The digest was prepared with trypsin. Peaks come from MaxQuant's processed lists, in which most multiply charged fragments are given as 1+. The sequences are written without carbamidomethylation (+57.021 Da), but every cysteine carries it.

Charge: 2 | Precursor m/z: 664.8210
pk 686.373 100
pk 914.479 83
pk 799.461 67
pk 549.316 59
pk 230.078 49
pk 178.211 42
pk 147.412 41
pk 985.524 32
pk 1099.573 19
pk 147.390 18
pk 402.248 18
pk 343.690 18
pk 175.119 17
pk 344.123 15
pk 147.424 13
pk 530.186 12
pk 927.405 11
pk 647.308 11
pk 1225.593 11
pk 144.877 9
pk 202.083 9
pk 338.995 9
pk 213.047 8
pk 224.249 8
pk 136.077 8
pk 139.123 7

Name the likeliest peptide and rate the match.
NDNADIHFQVR
Estimated confidence: 99%
Could also be: none close

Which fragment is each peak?
m/z 686.373: y5
m/z 914.479: y7
m/z 799.461: y6
m/z 549.316: y4
m/z 230.078: b2
m/z 985.524: y8
m/z 1099.573: y9
m/z 402.248: y3
m/z 343.690: y5++
m/z 175.119: y1
m/z 344.123: b3
m/z 530.186: b5
m/z 927.405: b8
m/z 202.083: a2
m/z 213.047: b2-NH3

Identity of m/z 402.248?
Ion: y3. m/z: 402.248. Corresponds to the last 3 residues (QVR), charge 1+.

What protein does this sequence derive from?
DNA-directed RNA polymerase I subunit RPA43 (LOC113492157, A0A7E5VAI7, Trichoplusia ni), residues 82 to 92.